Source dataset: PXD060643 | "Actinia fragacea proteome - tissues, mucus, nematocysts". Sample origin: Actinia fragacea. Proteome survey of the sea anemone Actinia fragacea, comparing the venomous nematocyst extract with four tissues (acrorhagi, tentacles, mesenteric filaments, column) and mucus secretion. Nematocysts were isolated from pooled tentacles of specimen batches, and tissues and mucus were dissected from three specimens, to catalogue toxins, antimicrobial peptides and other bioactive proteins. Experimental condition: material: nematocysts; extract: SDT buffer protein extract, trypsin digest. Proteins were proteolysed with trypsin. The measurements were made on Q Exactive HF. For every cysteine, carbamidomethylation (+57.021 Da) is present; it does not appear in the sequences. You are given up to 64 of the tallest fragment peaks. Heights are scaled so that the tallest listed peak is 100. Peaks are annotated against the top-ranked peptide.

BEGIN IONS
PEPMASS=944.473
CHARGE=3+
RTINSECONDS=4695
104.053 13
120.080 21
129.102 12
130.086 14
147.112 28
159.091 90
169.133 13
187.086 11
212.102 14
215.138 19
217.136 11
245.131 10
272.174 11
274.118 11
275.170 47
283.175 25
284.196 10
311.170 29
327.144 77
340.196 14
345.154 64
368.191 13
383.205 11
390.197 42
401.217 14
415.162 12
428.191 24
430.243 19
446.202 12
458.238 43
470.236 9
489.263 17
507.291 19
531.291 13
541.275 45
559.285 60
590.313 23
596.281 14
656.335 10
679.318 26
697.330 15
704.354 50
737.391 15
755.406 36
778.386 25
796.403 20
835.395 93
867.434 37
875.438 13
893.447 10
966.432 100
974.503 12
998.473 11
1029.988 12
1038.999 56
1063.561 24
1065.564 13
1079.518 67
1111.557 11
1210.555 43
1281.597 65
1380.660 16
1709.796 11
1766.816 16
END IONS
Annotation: 966.432 is y9+ | 835.395 is y8+ | 159.091 is imm W | 327.144 is b3-H2O+ | 1079.518 is y10+ | 1281.597 is y12+ | 345.154 is b3+ | 559.285 is b5+ | 1038.999 is y21++ | 704.354 is y7+ | 275.170 is y3+ | 541.275 is b5-H2O+ | 458.238 is b4+ | 1210.555 is y11+ | 390.197 is y4+ | 755.406 is b7+ | 311.170 is VPGG internal | 147.112 is y1+ | 590.313 is y6+ | 507.291 is PVPGGV internal | 430.243 is a4+ | 215.138 is IT internal | 489.263 is y5+ | 1380.660 is y13+ | 1766.816 is y17+ | 737.391 is b7-H2O+ | 401.217 is WIT internal | 130.086 is y1-NH3+ | 212.102 is PGG internal | 531.291 is a5+ | 1065.564 is b11+ | 368.191 is PGGVG internal | 104.053 is imm M | 1029.988 is y21-H2O++ | 129.102 is y1-H2O+ | 446.202 is MNTV internal | 217.136 is ML-CO internal | 274.118 is SW internal | 1709.796 is y16+ | 383.205 is WIT-H2O internal | 187.086 is y4-NH3++ | 656.335 is b6+ | 245.131 is ML internal
Best match: ASWITPVPGGVGPMTVAMLMMNTVDGAK (confidence 99%)
Modifications: none | Chemical formula: C124H203N31O36S4 | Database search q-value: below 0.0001 | Source protein: C-1-tetrahydrofolate synthase, cytoplasmic (LOC116289095, A0A6P8HH08) | Location: 266-293